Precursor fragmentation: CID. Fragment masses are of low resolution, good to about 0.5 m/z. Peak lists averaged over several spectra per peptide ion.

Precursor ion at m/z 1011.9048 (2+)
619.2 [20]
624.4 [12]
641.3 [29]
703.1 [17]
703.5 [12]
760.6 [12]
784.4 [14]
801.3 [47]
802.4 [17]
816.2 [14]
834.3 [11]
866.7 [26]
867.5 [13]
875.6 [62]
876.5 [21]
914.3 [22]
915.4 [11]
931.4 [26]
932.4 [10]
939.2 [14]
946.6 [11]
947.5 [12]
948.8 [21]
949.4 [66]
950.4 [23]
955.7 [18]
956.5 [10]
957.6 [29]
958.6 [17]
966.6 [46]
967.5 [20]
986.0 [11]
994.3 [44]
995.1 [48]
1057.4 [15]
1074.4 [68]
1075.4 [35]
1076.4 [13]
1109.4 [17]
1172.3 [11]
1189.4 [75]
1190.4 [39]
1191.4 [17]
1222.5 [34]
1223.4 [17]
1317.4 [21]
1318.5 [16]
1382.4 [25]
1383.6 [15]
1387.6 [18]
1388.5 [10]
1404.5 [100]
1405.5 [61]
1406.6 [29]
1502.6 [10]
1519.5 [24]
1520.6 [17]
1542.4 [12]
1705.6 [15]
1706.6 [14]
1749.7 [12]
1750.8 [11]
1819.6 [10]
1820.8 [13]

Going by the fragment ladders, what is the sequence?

Precursor: m/z 1011.9048; charge: 2+; neutral mass: 2021.795 Da.

y series | from C-terminus | start H2O + H+ (19.018):
y? 641.3: +622.3 = residues left unassigned
y? 801.3: +160.0 = tentatively C + G, order unknown
y? 914.3: +113.0 = L/I
y? 1074.4: +160.1 = tentatively C + G, order unknown
y? 1189.4: +115.0 = D
y? 1317.4: +128.0 = K/Q
y? 1404.5: +87.1 = S
y? 1519.5: +115.0 = D
y? 1749.7: +230.2 = tentatively D + D, or E + T, or M + V, order unknown
Difference between MH+ and the last y ion: 273.1 = tentatively S + W, order unknown

b series, N-terminal residue first, counted from a proton (1.007):
b? 619.2: +618.2 = residues left unassigned
b? 834.3: +215.1 = tentatively K/Q + S, or N + T, order unknown
b? 949.4: +115.1 = D
b? 1109.4: +160.0 = tentatively C + G, order unknown
b? 1222.5: +113.1 = L/I
b? 1382.4: +159.9 = tentatively C + G, order unknown
b? 1542.4: +160.0 = tentatively C + G, order unknown
b? 1705.6: +163.2 = Y
b? 1819.6: +114.0 = N
Spacing between the final b ion and MH+ minus water: 185.2 = tentatively A + N, or G + K/Q, order unknown

These singly charged ions give only part of the sequence: [273.1 Da][230.2 Da]DS(K/Q)D[160.0 Da]L[159.9 Da][160.0 Da]YN[185.2 Da]. L stands for leucine or isoleucine, which have the same mass.

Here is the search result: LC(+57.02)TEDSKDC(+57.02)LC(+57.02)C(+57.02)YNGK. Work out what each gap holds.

273.1: LC(+57.02), 273.115 by calculation
230.2: TE, 230.090 by calculation
160.0: C(+57.02), 160.031 by calculation
159.9: C(+57.02), 160.031 by calculation
160.0: C(+57.02), 160.031 by calculation
185.2: GK, 185.116 by calculation
Peptide mass: 2021.795 Da (calculated).

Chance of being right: 99%
Fragment ions: {"619.2": "b5", "641.3": "y5", "801.3": "y6", "802.4": "y6 iso1", "834.3": "b7", "875.6": "y14²⁺", "914.3": "y7", "915.4": "y7 iso1", "931.4": "b8-H2O", "932.4": "b8-H2O iso1", "949.4": "b8", "950.4": "b8 iso1", "1057.4": "y8-NH3", "1074.4": "y8", "1075.4": "y8 iso1", "1109.4": "b9", "1189.4": "y9", "1190.4": "y9 iso1", "1222.5": "b10", "1223.4": "b10 iso1", "1317.4": "y10", "1318.5": "y10 iso1", "1382.4": "b11", "1383.6": "b11 iso1", "1404.5": "y11", "1405.5": "y11 iso1", "1519.5": "y12", "1520.6": "y12 iso1", "1542.4": "b12", "1705.6": "b13", "1706.6": "b13 iso1", "1749.7": "y14", "1750.8": "y14 iso1", "1819.6": "b14"}